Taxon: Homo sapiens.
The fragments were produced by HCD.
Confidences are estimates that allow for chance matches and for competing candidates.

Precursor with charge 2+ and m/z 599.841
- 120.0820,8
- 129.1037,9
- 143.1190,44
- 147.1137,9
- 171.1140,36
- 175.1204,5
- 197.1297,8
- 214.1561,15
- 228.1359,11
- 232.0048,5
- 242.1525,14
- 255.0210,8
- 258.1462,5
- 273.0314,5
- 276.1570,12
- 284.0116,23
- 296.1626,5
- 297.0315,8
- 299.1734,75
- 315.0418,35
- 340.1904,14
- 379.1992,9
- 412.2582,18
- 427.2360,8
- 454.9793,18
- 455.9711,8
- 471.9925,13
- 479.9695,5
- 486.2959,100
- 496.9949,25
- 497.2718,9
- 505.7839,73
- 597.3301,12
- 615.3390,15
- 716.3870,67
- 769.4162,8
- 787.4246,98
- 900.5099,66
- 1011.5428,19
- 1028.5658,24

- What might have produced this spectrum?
  AVQLATEPLEK
Certainty: almost certain, 99%

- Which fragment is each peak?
  129.1037,y1-H2O
143.1190,a2
147.1137,y1
171.1140,b2
214.1561,int. QL-CO
228.1359,int. VQ
242.1525,int. QL
258.1462,y2-H2O
276.1570,y2
299.1734,b3
340.1904,int. EPL
412.2582,b4
486.2959,y4
505.7839,y9-H2O++
597.3301,y5-H2O
615.3390,y5
716.3870,y6
769.4162,y7-H2O
787.4246,y7
900.5099,y8
1011.5428,y9-NH3
1028.5658,y9

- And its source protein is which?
  Cysteine--tRNA ligase, cytoplasmic (CARS1, P49589), residues 158 to 168.

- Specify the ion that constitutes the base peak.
  You are looking at y4 at m/z 486.2959, which corresponds to the last 4 residues (PLEK), charge 1+.

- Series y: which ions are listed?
  y1, y2, y4, y5, y6, y7, y8 and y9.